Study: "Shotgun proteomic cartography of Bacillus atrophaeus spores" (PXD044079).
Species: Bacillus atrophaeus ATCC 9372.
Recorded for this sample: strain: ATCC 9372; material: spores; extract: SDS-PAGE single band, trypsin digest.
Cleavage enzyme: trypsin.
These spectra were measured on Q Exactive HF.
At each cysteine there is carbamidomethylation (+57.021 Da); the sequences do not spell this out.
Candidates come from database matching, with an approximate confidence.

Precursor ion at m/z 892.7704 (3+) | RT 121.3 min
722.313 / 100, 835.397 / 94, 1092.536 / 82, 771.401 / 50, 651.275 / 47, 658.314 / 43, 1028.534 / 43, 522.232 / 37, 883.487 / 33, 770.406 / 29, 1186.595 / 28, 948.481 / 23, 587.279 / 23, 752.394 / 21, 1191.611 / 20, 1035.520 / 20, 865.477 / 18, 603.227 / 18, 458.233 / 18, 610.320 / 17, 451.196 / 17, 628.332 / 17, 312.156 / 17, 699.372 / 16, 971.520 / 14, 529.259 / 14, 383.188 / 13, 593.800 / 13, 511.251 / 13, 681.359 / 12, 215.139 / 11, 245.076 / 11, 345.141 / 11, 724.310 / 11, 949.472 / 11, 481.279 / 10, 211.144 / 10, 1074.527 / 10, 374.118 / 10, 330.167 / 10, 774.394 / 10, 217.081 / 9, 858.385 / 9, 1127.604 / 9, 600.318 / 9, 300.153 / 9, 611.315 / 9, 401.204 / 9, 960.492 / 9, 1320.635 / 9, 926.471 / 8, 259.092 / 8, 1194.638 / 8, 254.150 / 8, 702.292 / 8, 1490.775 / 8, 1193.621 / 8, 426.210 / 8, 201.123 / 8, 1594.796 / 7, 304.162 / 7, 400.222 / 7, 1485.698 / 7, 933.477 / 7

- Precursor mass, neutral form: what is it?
  2675.289 Da, the result of (m/z minus 1.00728) times 3.

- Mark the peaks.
  int. SI: 201.123
b2: 217.081
int. DE: 245.076
int. EE: 259.092
y2: 304.162
b3-18: 312.156
b3: 330.167
int. SAAD: 345.141
int. DEE: 374.118
b4-18: 383.188
int. SIAQ: 400.222
b4: 401.204
y3: 451.196
y4-64: 458.233
b5-18: 511.251
y4: 522.232
b5: 529.259
y5-64: 587.279
b6-18: 610.320
b6-17: 611.315
b6: 628.332
y5: 651.275
y6-64: 658.314
b7-18: 681.359
b7: 699.372
y6: 722.313
b8-18: 752.394
b8: 770.406
y7-64: 771.401
y7: 835.397
b9-18: 865.477
b9: 883.487
y8: 948.481
y9-64: 971.520
y10-64: 1028.534
y9: 1035.520
y21^2+: 1074.527
y10: 1092.536
y11-64: 1127.604
y11: 1191.611
y12: 1320.635
b15: 1485.698

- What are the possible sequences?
  ESIAQVAAISAADEEVGSLIAEAM(ox)ER
Reliability: firm, 99%
Other candidates: nothing close

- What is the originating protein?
  Chaperonin GroEL (groEL, A0ABM5LTA9), residues 141 to 166.

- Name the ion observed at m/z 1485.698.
  The signal at m/z 1485.698 corresponds to b15, namely the first 15 residues (ESIAQVAAISAADEE), charge 1+.